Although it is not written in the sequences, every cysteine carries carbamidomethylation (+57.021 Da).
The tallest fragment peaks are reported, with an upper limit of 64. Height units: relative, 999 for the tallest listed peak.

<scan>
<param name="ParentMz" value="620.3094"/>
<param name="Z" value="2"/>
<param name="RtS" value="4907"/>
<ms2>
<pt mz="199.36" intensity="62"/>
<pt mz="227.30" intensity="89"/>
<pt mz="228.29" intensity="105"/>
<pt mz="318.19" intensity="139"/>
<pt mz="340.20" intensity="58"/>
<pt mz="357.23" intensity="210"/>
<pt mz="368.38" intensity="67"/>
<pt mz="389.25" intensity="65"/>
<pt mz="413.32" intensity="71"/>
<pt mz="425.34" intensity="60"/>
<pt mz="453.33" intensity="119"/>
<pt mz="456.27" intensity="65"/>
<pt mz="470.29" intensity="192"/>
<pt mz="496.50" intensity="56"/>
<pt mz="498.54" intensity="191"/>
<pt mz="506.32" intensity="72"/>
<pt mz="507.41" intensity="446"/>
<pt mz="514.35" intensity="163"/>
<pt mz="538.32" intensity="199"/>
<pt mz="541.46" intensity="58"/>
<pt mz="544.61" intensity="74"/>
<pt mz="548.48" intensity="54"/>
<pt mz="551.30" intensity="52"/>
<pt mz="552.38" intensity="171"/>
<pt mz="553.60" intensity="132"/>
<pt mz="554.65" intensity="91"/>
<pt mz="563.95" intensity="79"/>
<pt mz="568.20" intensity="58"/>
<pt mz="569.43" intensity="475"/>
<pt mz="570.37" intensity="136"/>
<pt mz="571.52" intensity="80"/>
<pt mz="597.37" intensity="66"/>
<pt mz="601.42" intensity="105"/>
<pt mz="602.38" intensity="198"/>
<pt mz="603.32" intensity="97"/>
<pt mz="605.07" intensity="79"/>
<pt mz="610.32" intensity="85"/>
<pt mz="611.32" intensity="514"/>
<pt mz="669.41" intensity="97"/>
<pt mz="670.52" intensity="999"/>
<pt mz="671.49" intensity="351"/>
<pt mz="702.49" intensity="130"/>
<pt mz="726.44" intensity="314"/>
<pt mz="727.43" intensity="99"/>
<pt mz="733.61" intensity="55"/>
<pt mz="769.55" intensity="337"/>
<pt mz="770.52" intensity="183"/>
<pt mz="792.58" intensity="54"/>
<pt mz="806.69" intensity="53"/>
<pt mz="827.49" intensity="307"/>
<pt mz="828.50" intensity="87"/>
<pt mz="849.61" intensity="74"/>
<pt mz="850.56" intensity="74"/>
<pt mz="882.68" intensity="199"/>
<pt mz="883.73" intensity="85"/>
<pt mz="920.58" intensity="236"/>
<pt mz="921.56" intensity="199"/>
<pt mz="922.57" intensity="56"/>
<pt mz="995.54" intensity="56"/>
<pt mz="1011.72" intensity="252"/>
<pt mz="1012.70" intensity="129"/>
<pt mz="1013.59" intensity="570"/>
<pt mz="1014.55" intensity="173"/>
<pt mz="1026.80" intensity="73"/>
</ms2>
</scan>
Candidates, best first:
1. ILWTGMPHGLD: high
Monoisotopic mass: 1238.6118 Da
Intensity explained: 34%
Bonds covered: 6 of 10
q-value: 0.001
Protein match: Lipoprotein (MXAN_2710, Q1D8U6)
Protein's organism: Myxococcus xanthus
Precursor neutral mass: 1238.604 Da
Ion assignments: 199.36 is a_2+, 227.30 is b_2+, 413.32 is b_3+, 496.50 is b_4-H2O+, 507.41 is y_9++, 514.35 is b_4+, 538.32 is y_5+, 563.95 is y_10++, 611.32 is prec-H2O++, 669.41 is y_6+, 702.49 is b_6+, 726.44 is y_7+, 727.43 is y_7+ isotope, 827.49 is y_8+, 828.50 is y_8+ isotope, 995.54 is y_9-H2O+, 1013.59 is y_9+, 1014.55 is y_9+ isotope

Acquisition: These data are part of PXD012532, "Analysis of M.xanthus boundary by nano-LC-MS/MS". The biological material was derived from Myxococcus xanthus DK 1622. Proteolytic enzyme: trypsin. Recorded with CID fragmentation (instrument: LTQ Orbitrap Velos). Fragment m/z values are accurate only to about 0.5.